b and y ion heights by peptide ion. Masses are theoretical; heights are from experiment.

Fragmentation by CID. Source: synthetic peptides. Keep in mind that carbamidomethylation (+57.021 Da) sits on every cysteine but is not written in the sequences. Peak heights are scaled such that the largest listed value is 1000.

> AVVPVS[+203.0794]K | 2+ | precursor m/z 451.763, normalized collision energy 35
147.113 10 <y1>
171.113 180 <b2>
270.181 440 <b3>
317.176 50 <y4^2>
367.234 290 <b4>
416.245 40 <y6^2>
437.224 50 <y2>
466.302 10 <b5>
536.293 20 <y3>
633.345 1000 <y4>
732.414 220 <y5>
756.414 10 <b6>

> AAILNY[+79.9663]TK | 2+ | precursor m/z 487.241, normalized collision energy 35
143.081 20 <b2>
248.160 70 <y2>
256.166 370 <b3>
359.662 10 <y5^2>
369.250 190 <b4>
416.204 1000 <y6^2>
451.723 90 <y7^2>
605.233 740 <y4>
718.317 990 <y5>
726.322 30 <b6>
827.370 20 <b7>
831.401 370 <y6>

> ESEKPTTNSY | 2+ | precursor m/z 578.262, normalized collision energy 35
217.082 250 <b2>
269.113 167 <y2>
346.124 167 <b3>
383.156 83 <y3>
387.187 167 <b7^2>
444.209 250 <b8^2>
470.225 417 <y8^2>
474.219 250 <b4>
484.204 167 <y4>
487.725 583 <b9^2>
513.741 1000 <y9^2>
571.272 333 <b5>
672.320 83 <b6>
682.304 417 <y6>
773.368 250 <b7>
810.399 333 <y7>
887.411 500 <b8>
939.442 583 <y8>
974.443 333 <b9>
1026.474 667 <y9>

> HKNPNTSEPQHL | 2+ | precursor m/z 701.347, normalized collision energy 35
266.161 190 <b2>
269.161 140 <y2>
380.204 80 <b3>
454.715 10 <b8^2>
477.257 20 <b4>
494.272 230 <y4>
503.241 10 <b9^2>
591.300 40 <b5>
623.315 130 <y5>
632.818 160 <y11^2>
635.800 420 <b11^2>
692.347 1000 <b6>
710.347 50 <y6>
779.379 30 <b7>
811.394 40 <y7>
908.422 230 <b8>
925.437 10 <y8>
1005.475 70 <b9>
1022.490 290 <y9>
1133.533 110 <b10>
1136.533 250 <y10>
1264.628 20 <y11>

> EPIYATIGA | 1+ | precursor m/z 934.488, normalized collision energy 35
432.245 30 <y5>
503.250 45 <b4>
574.287 104 <b5>
595.309 75 <y6>
675.335 194 <b6>
708.393 15 <y7>
788.419 1000 <b7>
845.440 254 <b8>

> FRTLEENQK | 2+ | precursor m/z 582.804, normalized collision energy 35
275.171 60 <y2>
304.177 134 <b2>
388.701 45 <b6^2>
389.214 284 <y3>
405.224 90 <b3>
431.219 60 <y7^2>
445.722 179 <b7^2>
509.751 254 <b8^2>
518.257 1000 <y4>
647.299 1000 <y5>
760.384 119 <y6>
776.394 1000 <b6>
861.431 284 <y7>
890.437 537 <b7>
1017.532 75 <y8>
1018.495 866 <b8>